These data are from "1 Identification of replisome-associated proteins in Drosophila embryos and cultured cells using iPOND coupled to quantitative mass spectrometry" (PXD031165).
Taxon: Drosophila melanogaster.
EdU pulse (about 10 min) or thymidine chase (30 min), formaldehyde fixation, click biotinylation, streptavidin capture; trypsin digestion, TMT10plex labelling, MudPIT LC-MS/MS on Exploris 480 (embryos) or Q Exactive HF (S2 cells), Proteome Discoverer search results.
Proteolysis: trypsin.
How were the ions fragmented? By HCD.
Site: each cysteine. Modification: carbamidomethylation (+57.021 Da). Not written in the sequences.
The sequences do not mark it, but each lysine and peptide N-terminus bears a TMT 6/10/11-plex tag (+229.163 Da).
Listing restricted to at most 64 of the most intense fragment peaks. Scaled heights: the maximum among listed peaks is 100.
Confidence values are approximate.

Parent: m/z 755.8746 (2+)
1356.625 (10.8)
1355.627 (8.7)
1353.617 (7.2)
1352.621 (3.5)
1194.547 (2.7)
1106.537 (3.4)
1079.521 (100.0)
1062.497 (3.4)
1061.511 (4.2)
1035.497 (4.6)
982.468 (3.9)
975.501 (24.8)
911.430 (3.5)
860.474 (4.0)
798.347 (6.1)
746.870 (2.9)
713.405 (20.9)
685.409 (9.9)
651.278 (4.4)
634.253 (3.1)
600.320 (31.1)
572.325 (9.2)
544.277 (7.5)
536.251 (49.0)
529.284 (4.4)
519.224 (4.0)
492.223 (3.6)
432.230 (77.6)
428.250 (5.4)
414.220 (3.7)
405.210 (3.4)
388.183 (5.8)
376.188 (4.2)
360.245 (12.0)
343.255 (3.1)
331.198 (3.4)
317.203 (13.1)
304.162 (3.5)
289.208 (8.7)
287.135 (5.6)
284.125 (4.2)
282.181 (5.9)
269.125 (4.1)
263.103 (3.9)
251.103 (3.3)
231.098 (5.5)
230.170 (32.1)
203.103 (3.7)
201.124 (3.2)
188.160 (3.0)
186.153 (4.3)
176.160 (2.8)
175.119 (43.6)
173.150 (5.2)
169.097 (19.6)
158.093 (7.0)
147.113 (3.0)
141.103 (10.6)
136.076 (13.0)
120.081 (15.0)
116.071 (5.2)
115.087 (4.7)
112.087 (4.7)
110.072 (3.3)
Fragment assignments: 112.087 immonium R-NH3, 120.081 immonium F, 141.103 int PA-CO, 158.093 y1-NH3, 169.097 int PA, 175.119 y1, 203.103 int TE-CO, 230.170 whole tag, 231.098 int TE, 263.103 int FD, 282.181 int PAI, 284.125 int DPA, 287.135 y2-NH3, 289.208 a1, 304.162 y2, 317.203 b1, 376.188 int IFD, 388.183 y3-NH3, 405.210 y3, 414.220 b2-H2O, 432.230 b2, 519.224 y4-NH3, 529.284 b3, 536.251 y4, 544.277 int PAIFD, 572.325 a4, 600.320 b4, 634.253 y5-NH3, 651.278 y5, 685.409 a5, 713.405 b5, 746.870 parent-H2O 2+, 798.347 y6, 860.474 b6, 911.430 y7, 975.501 b7, 982.468 y8, 1061.511 y9-H2O, 1062.497 y9-NH3, 1079.521 y9, 1106.537 b8, 1194.547 y10
Candidates:
#1 SDPAIFDMTER, probability 0.99
Calculated mass: 1509.7336 Da
Mass error: +0.7 ppm
Explained intensity: 83%
Backbone bonds with an ion: 10 of 10
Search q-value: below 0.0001
Protein: procollagen-proline 4-dioxygenase (PH4alphaEFB, Q9VA69)
Protein positions: 289-299
Organism: Drosophila melanogaster
Precursor neutral mass: 1509.735 Da